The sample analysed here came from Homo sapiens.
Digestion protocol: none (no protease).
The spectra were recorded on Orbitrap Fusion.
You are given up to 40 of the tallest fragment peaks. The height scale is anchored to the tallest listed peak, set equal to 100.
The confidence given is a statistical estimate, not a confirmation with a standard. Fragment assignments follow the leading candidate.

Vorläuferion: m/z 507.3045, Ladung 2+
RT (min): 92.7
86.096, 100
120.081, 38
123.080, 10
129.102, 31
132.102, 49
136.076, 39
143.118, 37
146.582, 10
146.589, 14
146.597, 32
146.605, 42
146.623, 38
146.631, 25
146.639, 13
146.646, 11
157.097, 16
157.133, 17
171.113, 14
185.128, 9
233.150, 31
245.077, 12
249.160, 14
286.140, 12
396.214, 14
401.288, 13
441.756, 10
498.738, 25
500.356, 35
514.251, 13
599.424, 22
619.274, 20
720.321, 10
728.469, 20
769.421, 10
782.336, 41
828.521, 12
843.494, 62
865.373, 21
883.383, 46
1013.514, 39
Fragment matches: {"132.10": "y1", "401.29": "y3", "500.36": "y4", "599.42": "y5", "728.47": "y6", "843.49": "y7", "171.11": "b2", "286.14": "b3", "514.25": "b5", "769.42": "b7", "441.76": "b8²⁺", "143.12": "a2", "86.10": "immonium L/I"}
First choice: GLDEVVRLL
Assignment confidence: confident
Modifications: none
Share of listed intensity explained: 39%
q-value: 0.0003
Source protein: Vacuolar protein sorting-associated protein 33B (VPS33B, Q9H267)
Residues: 536-544
Neutral mass: 1012.594 Da
Residues the ladder does not order: G1-L2